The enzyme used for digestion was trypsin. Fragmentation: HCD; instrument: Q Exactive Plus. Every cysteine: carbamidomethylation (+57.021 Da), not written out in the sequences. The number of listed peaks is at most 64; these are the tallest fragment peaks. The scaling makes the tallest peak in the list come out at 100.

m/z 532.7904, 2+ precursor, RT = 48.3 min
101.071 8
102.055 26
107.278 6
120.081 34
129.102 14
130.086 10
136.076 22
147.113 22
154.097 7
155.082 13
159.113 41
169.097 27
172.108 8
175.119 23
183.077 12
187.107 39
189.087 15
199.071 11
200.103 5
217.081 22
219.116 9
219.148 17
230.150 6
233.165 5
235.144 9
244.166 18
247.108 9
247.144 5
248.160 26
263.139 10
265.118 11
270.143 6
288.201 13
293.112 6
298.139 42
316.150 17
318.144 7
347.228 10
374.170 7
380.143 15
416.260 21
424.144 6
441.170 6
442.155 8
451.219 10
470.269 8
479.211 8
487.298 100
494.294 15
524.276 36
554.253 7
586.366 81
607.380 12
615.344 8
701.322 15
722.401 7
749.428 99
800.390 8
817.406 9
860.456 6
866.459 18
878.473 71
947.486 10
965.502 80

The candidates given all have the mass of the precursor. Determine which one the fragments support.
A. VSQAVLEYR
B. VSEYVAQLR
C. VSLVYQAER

B, VSEYVAQLR.

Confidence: 99%
Fragment ions:
  101.071 Imm-Q
  102.055 Imm-E
  136.076 Imm-Y
  159.113 a2
  169.097 b2-H2O
  172.108 int AQ-CO
  175.119 y1
  187.107 b2
  189.087 int SE-CO
  199.071 int SE-H2O
  200.103 int AQ
  217.081 int SE
  235.144 int YV-CO
  263.139 int YV
  265.118 int EY-CO
  288.201 y2
  293.112 int EY
  298.139 b3-H2O
  316.150 b3
  380.143 int SEY
  416.260 y3
  451.219 a4
  470.269 y4-NH3
  479.211 b4
  487.298 y4
  524.276 p-NH3 2+
  586.366 y5
  749.428 y6
  860.456 y7-H2O
  878.473 y7
  947.486 y8-H2O
  965.502 y8